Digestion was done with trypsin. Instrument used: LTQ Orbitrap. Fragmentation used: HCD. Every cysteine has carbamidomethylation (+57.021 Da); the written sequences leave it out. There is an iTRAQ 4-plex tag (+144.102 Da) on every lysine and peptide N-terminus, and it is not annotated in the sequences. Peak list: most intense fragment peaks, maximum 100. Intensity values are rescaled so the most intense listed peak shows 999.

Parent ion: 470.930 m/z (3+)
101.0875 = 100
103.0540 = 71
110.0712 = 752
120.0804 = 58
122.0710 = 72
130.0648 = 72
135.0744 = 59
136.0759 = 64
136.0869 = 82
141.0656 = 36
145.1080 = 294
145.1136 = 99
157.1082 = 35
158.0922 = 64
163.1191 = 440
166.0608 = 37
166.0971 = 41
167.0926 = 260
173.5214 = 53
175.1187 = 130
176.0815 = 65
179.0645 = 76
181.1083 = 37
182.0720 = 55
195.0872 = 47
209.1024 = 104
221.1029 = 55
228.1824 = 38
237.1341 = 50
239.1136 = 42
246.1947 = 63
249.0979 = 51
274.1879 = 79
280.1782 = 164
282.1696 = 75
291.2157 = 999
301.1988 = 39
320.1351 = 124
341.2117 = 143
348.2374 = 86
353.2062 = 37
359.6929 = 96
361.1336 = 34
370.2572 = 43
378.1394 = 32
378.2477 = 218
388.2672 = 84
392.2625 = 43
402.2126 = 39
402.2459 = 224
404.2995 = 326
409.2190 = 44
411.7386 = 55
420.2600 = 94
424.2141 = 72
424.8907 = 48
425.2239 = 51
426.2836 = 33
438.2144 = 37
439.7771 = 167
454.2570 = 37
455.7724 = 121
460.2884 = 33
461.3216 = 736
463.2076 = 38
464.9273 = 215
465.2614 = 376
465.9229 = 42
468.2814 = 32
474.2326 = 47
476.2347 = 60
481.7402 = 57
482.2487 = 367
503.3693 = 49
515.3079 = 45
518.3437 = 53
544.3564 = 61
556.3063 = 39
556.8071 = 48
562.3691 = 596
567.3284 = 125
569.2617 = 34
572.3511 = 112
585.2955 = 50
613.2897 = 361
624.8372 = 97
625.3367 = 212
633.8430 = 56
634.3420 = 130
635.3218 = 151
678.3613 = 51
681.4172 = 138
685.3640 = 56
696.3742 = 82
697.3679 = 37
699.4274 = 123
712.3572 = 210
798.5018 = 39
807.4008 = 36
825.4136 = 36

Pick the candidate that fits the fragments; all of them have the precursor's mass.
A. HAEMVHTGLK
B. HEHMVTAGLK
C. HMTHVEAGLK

A, HAEMVHTGLK. Matches among the b and y ions: 11 for A, 4 for B and 4 for C.

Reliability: near certain
Matched peaks:
y1: 291.2157
imm. H: 110.0712
y3: 461.3216
y4: 562.3691
b3: 482.2487
b4: 613.2897
y2: 404.2995
cleaved tag: 145.1080
precursor-H2O+++: 464.9273
b5: 712.3572
y5-H2O++: 341.2117
y5-H2O: 681.4172
y5: 699.4274
y1-NH3: 274.1879
b1: 282.1696
y4-H2O: 544.3564
int. HT-H2O: 221.1029
a4: 585.2955
int. VH: 237.1341
y9-H2O++ isotope: 556.8071
int. HTGL: 409.2190
int. HT: 239.1136
y6: 798.5018
y9-H2O++: 556.3063
a3: 454.2570
b2: 353.2062